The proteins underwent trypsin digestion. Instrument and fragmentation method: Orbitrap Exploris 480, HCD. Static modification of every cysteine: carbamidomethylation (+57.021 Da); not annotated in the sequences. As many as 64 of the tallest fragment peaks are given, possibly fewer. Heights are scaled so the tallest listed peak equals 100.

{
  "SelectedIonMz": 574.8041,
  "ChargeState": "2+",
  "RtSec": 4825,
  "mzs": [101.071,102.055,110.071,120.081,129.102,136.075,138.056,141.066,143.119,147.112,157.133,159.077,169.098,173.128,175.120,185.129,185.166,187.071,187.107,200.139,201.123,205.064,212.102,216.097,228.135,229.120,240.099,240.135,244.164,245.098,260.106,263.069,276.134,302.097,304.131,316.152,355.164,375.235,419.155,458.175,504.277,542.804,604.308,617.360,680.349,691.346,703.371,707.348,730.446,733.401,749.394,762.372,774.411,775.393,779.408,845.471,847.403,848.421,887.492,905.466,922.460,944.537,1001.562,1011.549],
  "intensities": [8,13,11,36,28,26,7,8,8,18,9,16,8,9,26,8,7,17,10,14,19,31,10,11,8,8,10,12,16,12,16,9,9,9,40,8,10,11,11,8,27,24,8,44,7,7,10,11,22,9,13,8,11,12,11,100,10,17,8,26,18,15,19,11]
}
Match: M(ox)GVDLIETVR, confident, 99%
Explained intensity: 41%
Residues the ladder does not order: T8-V9
Annotation: 845.471 y7 | 617.360 y5 | 304.131 b3 | 205.064 b2 | 504.277 y4 | 175.120 y1 | 542.804 prec-CH4SO(2+) | 730.446 y6 | 1001.562 y9 | 944.537 y8 | 102.055 immonium E | 240.135 b3-CH4SO | 419.155 b4 | 375.235 y3 | 276.134 a3 | 141.066 b2-CH4SO